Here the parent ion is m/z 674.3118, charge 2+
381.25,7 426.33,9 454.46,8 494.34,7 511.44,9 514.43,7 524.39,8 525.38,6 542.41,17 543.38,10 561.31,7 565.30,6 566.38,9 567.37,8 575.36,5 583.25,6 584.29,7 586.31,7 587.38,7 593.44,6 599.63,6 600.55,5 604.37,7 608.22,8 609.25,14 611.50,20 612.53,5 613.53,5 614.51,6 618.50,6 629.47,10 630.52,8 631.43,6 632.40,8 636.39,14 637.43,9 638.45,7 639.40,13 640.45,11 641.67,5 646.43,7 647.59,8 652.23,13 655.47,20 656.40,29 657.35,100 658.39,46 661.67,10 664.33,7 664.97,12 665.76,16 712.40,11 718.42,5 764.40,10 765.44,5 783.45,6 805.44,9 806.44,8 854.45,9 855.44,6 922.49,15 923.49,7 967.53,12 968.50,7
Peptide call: DNPVSAQAAIQSM(+15.99) [0.99]
Mods: oxidation on M13 | Elemental formula: C54H90N16O22S | Monoisotopic mass: 1346.6136 Da | Error: -3.4 ppm | Explained intensity: 19% | Bond coverage: 6 of 12 | Taxon: Homo sapiens | Observed mass: 1346.609 Da | Residues whose order the peaks leave open: D1-V4, S5-A6, Q11-M13
What each peak is:
381.25,y3
494.34,y4
565.30,y5
636.39,y6
764.40,y7
922.49,y9
426.33,b4
584.29,b6
712.40,b7
783.45,b8
854.45,b9
967.53,b10
566.38,b6-H2O
923.49,y9 M+1
968.50,b10 M+1

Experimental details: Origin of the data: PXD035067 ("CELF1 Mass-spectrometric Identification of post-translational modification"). The sample was prepared from Homo sapiens. Experimental condition: strain: MCF-10A; material: cells, GFP-CELF1 immunoprecipitate gel band; genotype: overexpression of GFP-tagged wild-type CELF1; extract: chymotrypsin digest. Digestion of the proteins employed chymotrypsin. MS instrument: Orbitrap Fusion Lumos | fragmentation: CID. Fragment masses are of low resolution, good to about 0.5 m/z.